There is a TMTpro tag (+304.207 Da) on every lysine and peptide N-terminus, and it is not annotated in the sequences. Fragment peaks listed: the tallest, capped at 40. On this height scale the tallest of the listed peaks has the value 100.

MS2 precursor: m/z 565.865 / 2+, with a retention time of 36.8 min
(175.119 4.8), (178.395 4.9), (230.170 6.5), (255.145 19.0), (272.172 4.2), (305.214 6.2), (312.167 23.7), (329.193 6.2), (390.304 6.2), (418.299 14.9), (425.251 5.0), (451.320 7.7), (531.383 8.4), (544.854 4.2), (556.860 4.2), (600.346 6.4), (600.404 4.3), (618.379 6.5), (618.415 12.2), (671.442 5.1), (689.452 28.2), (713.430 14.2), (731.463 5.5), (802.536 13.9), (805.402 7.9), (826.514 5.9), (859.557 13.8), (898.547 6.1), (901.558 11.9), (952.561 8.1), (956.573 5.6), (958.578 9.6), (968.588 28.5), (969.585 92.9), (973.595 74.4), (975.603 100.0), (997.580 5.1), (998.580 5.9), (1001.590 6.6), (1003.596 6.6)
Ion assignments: 175.119 (y1), 255.145 (y2-NH3), 272.172 (y2), 305.214 (intact tag), 312.167 (y3-NH3), 329.193 (y3), 390.304 (a1), 418.299 (b1), 425.251 (y4-NH3), 531.383 (b2), 556.860 (parent-H2O++), 600.346 (y6), 600.404 (b3-H2O), 618.415 (b3), 671.442 (b4-H2O), 689.452 (b4), 713.430 (y7), 802.536 (b5), 859.557 (b6)
Putative IDs: {"LLSALGPR": "99%"}
Mods: only the fixed ones; Molecular formula: C45[13C]7H92N12[15N]2O13; Monoisotopic mass: 1129.7144 Da; Backbone bonds with an ion: 7 of 7; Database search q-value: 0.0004; From protein: Signal recognition particle subunit SRP21 (SRP21, P32342); Protein positions: 67-74

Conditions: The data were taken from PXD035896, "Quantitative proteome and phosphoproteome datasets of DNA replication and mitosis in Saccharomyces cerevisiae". In terms of species, the sample is from Saccharomyces cerevisiae. Experimental condition: strain: W303; material: cells; genotype: wild type; medium: YEPD (yeast extract, peptone, glucose); method: TMT isobaric labelling. For digestion, trypsin was used. How were the ions fragmented? By HCD.